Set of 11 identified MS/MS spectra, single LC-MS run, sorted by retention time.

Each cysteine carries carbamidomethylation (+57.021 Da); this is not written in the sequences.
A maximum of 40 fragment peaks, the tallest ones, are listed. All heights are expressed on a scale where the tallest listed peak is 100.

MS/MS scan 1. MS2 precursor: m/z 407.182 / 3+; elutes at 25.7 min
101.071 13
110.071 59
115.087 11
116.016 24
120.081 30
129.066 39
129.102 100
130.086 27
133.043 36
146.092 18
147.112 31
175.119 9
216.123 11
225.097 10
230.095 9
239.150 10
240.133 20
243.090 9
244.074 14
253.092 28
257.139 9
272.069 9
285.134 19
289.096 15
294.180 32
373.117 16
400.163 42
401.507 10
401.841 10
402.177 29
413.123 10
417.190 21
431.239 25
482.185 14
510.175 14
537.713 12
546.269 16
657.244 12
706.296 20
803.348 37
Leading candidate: KQCPCDHFK [firm]
Calculated monoisotopic mass: 1218.5274 Da; Bond coverage: 6 of 8; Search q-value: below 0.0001; Taxon: Homo sapiens
Peaks accounted for: 147.112: y1 +K; 294.180: y2 +F; 431.239: y3 +H; 216.123: y3++; 546.269: y4 +D; 706.296: y5 +C; 803.348: y6 +P; 402.177: y6++; 417.190: b3 +KQC; 129.102: y1-H2O; 130.086: y1-NH3; 537.713: y8-NH3++; 239.150: b2-H2O; 240.133: b2-NH3; 120.081: b2-H2O++; 400.163: b3-NH3; 657.244: b5-NH3; 401.507: p-NH3+++; 225.097: DH-CO internal; 253.092: DH internal; 257.139: HF-CO internal; 285.134: HF internal; 289.096: QC internal; 373.117: PCD internal; 413.123: CDH internal; 510.175: PCDH internal; 101.071: imm(Q); 110.071: imm(H); 133.043: imm(C(cam)); 401.841: p-NH3+++ isotope

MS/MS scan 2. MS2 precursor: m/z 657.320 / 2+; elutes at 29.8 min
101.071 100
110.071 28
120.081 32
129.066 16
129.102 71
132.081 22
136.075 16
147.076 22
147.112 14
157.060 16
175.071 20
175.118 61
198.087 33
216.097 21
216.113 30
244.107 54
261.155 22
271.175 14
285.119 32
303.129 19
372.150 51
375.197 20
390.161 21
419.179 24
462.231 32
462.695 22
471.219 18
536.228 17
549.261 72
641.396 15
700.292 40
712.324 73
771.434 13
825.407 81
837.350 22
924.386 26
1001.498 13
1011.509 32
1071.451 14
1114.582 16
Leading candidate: SSQSVLYSSNNK [firm]
Calculated monoisotopic mass: 1312.6259 Da; Bond coverage: 10 of 11; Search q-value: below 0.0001; Taxon: Homo sapiens
Peaks accounted for: 147.112: y1 +K; 261.155: y2 +N; 375.197: y3 +N; 462.231: y4 +S; 549.261: y5 +S; 712.324: y6 +Y; 825.407: y7 +L; 1011.509: y9 +SV; 175.071: b2 +SS; 303.129: b3 +Q; 390.161: b4 +S; 129.102: y1-H2O; 157.060: b2-H2O; 285.119: b3-H2O; 372.150: b4-H2O; 471.219: b5-H2O; 147.076: a2; 198.087: SQ-H2O internal; 216.097: SQ internal; 101.071: imm(Q); 136.075: imm(Y)

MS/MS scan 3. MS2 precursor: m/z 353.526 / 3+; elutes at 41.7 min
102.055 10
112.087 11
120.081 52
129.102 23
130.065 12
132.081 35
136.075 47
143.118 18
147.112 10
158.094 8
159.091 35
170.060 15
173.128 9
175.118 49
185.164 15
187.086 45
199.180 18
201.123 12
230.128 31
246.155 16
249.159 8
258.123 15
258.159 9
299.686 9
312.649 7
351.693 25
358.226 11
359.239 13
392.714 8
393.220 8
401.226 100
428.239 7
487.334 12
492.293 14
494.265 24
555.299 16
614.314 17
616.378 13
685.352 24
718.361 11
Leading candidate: AWVAWRNR [firm]
Calculated monoisotopic mass: 1057.5570 Da; Bond coverage: 4 of 7; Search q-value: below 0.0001
Peaks accounted for: 175.118: y1 +R; 351.693: y5++; 401.226: y6++ +V; 494.265: y7++ +W; 258.123: b2 +AW; 158.094: y1-NH3; 428.239: y3-NH3; 685.352: y5-NH3; 392.714: y6-NH3++; 230.128: a2; 112.087: imm(R-NH3); 159.091: imm(W)

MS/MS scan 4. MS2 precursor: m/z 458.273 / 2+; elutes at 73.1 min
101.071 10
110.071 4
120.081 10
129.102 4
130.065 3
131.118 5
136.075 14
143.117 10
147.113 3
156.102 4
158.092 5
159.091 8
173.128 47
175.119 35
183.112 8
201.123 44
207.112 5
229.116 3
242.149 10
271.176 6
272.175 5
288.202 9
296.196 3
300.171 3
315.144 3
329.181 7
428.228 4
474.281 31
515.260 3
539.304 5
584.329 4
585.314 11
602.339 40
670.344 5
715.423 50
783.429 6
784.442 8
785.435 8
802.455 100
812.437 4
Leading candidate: ISLQWLR [firm]
Calculated monoisotopic mass: 914.5338 Da; Bond coverage: 6 of 6; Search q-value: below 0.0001; Taxon: Homo sapiens
Peaks accounted for: 175.119: y1 +R; 288.202: y2 +L; 474.281: y3 +W; 602.339: y4 +Q; 715.423: y5 +L; 802.455: y6 +S; 201.123: b2 +IS; 158.092: y1-NH3; 271.176: y2-NH3; 584.329: y4-H2O; 585.314: y4-NH3; 784.442: y6-H2O; 785.435: y6-NH3; 183.112: b2-H2O; 296.196: b3-H2O; 173.128: a2; 242.149: LQ internal; 272.175: WL-CO internal; 300.171: WL internal; 315.144: QW internal; 329.181: SLQ internal; 428.228: LQW internal; 515.260: SLQW internal; 101.071: imm(Q); 159.091: imm(W)

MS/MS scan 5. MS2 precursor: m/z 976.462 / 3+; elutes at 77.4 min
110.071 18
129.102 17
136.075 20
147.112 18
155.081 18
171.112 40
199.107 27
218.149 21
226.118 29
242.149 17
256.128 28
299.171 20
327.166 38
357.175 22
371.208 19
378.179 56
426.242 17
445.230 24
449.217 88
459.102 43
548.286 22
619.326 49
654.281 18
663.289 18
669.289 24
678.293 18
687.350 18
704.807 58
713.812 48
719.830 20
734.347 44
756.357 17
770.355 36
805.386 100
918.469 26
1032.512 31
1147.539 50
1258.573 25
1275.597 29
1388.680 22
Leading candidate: TPGAVNACHLSCSALLQDNIADAVACAK [firm]
Calculated monoisotopic mass: 2926.3735 Da; Bond coverage: 18 of 27; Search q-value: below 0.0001; Taxon: Homo sapiens
Peaks accounted for: 147.112: y1 +K; 218.149: y2 +A; 378.179: y3 +C; 449.217: y4 +A; 548.286: y5 +V; 619.326: y6 +A; 734.347: y7 +D; 805.386: y8 +A; 918.469: y9 +I; 1032.512: y10 +N; 1147.539: y11 +D; 1275.597: y12 +Q; 1388.680: y13 +L; 199.107: b2 +TP; 256.128: b3 +G; 327.166: b4 +A; 678.293: b13++; 713.812: b14++ +A; 770.355: b15++ +L; 129.102: y1-H2O; 1258.573: y12-NH3; 669.289: b13-H2O++; 704.807: b14-H2O++; 171.112: a2; 299.171: a4; 155.081: PG internal; 226.118: PGA internal; 242.149: LQ internal; 357.175: LQD internal; 110.071: imm(H)

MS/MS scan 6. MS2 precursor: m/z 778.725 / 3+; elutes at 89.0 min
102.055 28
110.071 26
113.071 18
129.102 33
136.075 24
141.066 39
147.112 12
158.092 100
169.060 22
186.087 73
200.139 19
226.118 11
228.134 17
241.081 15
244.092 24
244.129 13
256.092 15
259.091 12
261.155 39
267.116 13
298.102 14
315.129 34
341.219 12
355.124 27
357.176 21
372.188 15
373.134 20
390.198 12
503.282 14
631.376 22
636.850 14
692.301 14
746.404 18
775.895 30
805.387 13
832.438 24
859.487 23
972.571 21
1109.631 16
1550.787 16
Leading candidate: NAEENLIYDYHLIDKLENK [firm]
Calculated monoisotopic mass: 2333.1539 Da; Bond coverage: 14 of 18; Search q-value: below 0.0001; Taxon: Homo sapiens
Peaks accounted for: 147.112: y1 +K; 261.155: y2 +N; 390.198: y3 +E; 503.282: y4 +L; 631.376: y5 +K; 746.404: y6 +D; 859.487: y7 +I; 972.571: y8 +L; 1109.631: y9 +H; 636.850: y10++ +Y; 1550.787: y12 +YD; 775.895: y12++; 832.438: y13++ +I; 186.087: b2 +NA; 315.129: b3 +E; 129.102: y1-H2O; 244.129: y2-NH3; 372.188: y3-H2O; 169.060: b2-NH3; 298.102: b3-NH3; 158.092: a2; 200.139: NL-CO internal; 228.134: NL internal; 241.081: EE-H2O internal; 244.092: EN internal; 259.091: EE internal; 341.219: NLI internal; 355.124: EEN-H2O internal; 357.176: ENL internal; 373.134: EEN internal; 102.055: imm(E); 110.071: imm(H); 136.075: imm(Y)

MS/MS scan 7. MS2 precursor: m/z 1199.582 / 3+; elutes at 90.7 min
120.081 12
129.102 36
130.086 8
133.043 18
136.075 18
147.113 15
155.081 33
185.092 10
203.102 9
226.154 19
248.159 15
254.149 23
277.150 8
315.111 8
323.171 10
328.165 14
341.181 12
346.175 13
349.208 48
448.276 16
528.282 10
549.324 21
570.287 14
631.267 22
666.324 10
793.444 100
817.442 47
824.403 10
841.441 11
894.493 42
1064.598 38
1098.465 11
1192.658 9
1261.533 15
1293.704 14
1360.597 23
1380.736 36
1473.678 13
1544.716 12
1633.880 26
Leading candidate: KFDFQGTCNYVLATTGCPGVSTQGLTPFTVTTK [firm]
Calculated monoisotopic mass: 3595.7327 Da; Bond coverage: 18 of 32; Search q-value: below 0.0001; Taxon: Homo sapiens
Peaks accounted for: 147.113: y1 +K; 248.159: y2 +T; 349.208: y3 +T; 448.276: y4 +V; 549.324: y5 +T; 793.444: y7 +PF; 894.493: y8 +T; 1064.598: y10 +GL; 1192.658: y11 +Q; 1293.704: y12 +T; 1380.736: y13 +S; 1633.880: y16 +PGV; 817.442: y16++; 666.324: b5; 1098.465: b9; 1261.533: b10 +Y; 631.267: b10++; 1360.597: b11 +V; 1473.678: b12 +L; 1544.716: b13 +A; 129.102: y1-H2O; 130.086: y1-NH3; 155.081: PG internal; 185.092: TT-H2O internal; 203.102: TT internal; 254.149: PGV internal; 315.111: GCP internal; 328.165: TPF-H2O internal; 341.181: PGVS internal; 346.175: TPF internal; 570.287: PGVSTQ internal; 120.081: imm(F); 133.043: imm(C(cam)); 136.075: imm(Y)

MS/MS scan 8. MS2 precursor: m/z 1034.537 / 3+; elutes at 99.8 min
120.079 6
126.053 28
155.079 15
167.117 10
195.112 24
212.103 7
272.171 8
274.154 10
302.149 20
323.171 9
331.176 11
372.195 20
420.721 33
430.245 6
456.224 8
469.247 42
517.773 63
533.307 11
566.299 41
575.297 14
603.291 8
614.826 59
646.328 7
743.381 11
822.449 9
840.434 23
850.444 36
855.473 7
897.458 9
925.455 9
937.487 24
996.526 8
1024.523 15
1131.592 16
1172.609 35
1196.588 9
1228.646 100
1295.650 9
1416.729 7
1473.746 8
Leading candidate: GPYPPGPLAPPQPFGPGFVPPPPPPPYGPGR [good]
Calculated monoisotopic mass: 3100.5963 Da; Bond coverage: 12 of 30; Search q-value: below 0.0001; Taxon: Homo sapiens
Peaks accounted for: 646.328: y6; 743.381: y7 +P; 372.195: y7++; 840.434: y8 +P; 420.721: y8++; 937.487: y9 +P; 469.247: y9++; 517.773: y10++ +P; 1131.592: y11 +P; 566.299: y11++; 1228.646: y12 +P; 614.826: y12++; 155.079: b2 +GP; 850.444: b9; 1172.609: b12 +PPQ; 1416.729: b14 +PF; 1473.746: b15 +G; 822.449: a9; 167.117: PP-CO internal; 195.112: PP internal; 212.103: GPG internal; 302.149: PFG internal; 323.171: PPQ internal; 456.224: PFGPG internal; 533.307: PPGPLA internal; 603.291: PFGPGF internal; 120.079: imm(F)

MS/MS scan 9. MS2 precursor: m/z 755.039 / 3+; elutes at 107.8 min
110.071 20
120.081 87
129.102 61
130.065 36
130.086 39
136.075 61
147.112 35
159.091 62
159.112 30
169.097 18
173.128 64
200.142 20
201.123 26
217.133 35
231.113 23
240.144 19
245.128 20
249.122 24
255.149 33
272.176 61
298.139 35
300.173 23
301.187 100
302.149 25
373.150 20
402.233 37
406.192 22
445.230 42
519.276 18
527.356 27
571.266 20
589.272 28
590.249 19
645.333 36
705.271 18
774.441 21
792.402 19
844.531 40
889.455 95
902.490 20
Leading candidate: WLPAEYEDGLSLPFGWTPGK [good]
Calculated monoisotopic mass: 2262.0997 Da; Bond coverage: 7 of 19; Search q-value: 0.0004; Taxon: Homo sapiens
Peaks accounted for: 147.112: y1 +K; 301.187: y3 +PG; 402.233: y4 +T; 645.333: y6 +GW; 792.402: y7 +F; 889.455: y8 +P; 445.230: y8++; 300.173: b2 +WL; 129.102: y1-H2O; 130.086: y1-NH3; 272.176: a2; 169.097: PA internal; 173.128: LS-CO internal; 201.123: LS internal; 217.133: PF-CO internal; 245.128: PF internal; 298.139: PAE internal; 302.149: PFG internal; 589.272: PFGWT internal; 590.249: PAEYE internal; 705.271: PAEYED internal; 120.081: imm(F); 136.075: imm(Y); 159.091: imm(W)

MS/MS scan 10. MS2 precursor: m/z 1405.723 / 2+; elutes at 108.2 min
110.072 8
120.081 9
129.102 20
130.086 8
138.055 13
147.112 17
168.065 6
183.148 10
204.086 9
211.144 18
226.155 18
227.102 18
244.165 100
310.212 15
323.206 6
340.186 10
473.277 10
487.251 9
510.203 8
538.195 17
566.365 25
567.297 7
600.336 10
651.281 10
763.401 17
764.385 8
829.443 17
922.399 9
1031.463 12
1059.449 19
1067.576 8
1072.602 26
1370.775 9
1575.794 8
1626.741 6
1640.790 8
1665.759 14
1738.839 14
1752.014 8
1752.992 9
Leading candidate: VVSMDENFHPLNELIPLVYIQDPK [good]
Calculated monoisotopic mass: 2809.4361 Da; Bond coverage: 8 of 23; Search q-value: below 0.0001; Taxon: Homo sapiens
Peaks accounted for: 147.112: y1 +K; 244.165: y2 +P; 487.251: y4 +QD; 600.336: y5 +I; 763.401: y6 +Y; 1072.602: y9 +PLV; 1752.014: y15; 922.399: b8; 1059.449: b9 +H; 1738.839: b15; 129.102: y1-H2O; 130.086: y1-NH3; 226.155: y2-H2O; 1031.463: a9; 183.148: PL-CO internal; 211.144: PL internal; 310.212: PLV internal; 473.277: PLVY internal; 110.072: imm(H); 120.081: imm(F)

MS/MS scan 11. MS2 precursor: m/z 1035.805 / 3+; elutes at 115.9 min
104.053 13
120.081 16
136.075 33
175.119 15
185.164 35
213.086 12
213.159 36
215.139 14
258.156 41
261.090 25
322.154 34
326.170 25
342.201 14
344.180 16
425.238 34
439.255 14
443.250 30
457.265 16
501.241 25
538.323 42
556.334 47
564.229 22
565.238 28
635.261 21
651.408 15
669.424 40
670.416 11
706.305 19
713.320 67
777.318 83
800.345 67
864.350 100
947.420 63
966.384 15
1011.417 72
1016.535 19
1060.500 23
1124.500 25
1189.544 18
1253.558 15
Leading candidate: VIETLLMDTPSSYEAAMELFSPDQDM(+15.99)R [firm]
Calculated monoisotopic mass: 3104.4028 Da; Bond coverage: 13 of 26; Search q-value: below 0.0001; Taxon: Homo sapiens
Peaks accounted for: 175.119: y1 +R; 322.154: y2 +M(+15.99); 565.238: y4 +QD; 777.318: y6 +PD; 864.350: y7 +S; 1011.417: y8 +F; 1124.500: y9 +L; 213.159: b2 +VI; 342.201: b3 +E; 443.250: b4 +T; 556.334: b5 +L; 669.424: b6 +L; 1016.535: b9 +MDT; 258.156: y2-CH4SO; 501.241: y4-CH4SO; 713.320: y6-CH4SO; 947.420: y8-CH4SO; 1060.500: y9-CH4SO; 1189.544: y10-CH4SO; 425.238: b4-H2O; 538.323: b5-H2O; 651.408: b6-H2O; 185.164: a2; 213.086: PD internal; 215.139: TL internal; 261.090: ME internal; 326.170: IET-H2O internal; 344.180: IET internal; 457.265: IETL internal; 564.229: PSSYE internal; 635.261: PSSYEA internal; 104.053: imm(M); 120.081: imm(F); 136.075: imm(Y)

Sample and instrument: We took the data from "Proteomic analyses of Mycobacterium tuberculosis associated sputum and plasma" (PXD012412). Organisms in this study: Mycobacterium tuberculosis and Homo sapiens. The sample: extract: FASP tryptic digest. Digestion was done with trypsin. Instrument used: Q Exactive. Fragmentation used: HCD.